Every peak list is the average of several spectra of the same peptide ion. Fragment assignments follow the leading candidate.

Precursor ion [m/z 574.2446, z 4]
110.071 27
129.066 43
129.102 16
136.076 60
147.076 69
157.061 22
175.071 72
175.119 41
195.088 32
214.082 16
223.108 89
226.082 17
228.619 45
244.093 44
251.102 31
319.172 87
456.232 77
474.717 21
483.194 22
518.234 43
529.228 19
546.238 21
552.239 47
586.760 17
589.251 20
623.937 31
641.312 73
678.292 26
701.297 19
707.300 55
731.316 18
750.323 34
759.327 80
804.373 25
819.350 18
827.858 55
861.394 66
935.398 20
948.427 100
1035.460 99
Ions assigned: 110.071 -> immonium H | 136.076 -> immonium Y | 147.076 -> a_2 | 157.061 -> b_2-H2O | 175.071 -> b_2 | 175.119 -> y_1 | 195.088 -> internal HG | 223.108 -> internal SY-CO | 228.619 -> y_4²⁺ | 244.093 -> b_3-H2O | 251.102 -> internal SY | 319.172 -> y_3 | 456.232 -> y_4 | 474.717 -> y_9²⁺ | 518.234 -> y_10²⁺ | 552.239 -> y_17³⁺ | 586.760 -> y_11²⁺ | 623.937 -> y_19³⁺ | 641.312 -> y_6 | 750.323 -> y_16-H2O²⁺ | 759.327 -> y_16²⁺ | 804.373 -> y_7 | 819.350 -> y_17-NH3²⁺ | 827.858 -> y_17²⁺ | 861.394 -> y_8 | 935.398 -> y_19²⁺ | 948.427 -> y_9 | 1035.460 -> y_10
Candidates:
1. SSSYSQHGSGSGHSSGYGQHGSR (99%)
Share of listed intensity explained: 83% | Backbone bonds with an ion: 13 of 22 | Source protein: Hornerin (HRNR, Q86YZ3) | Organism: Homo sapiens | Stretches of unproven order: S3-Y4, S5-Q6, G8-G12, G18-Q19, G21-S22

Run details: The sample material stems from Homo sapiens. Ion dissociation was performed by HCD.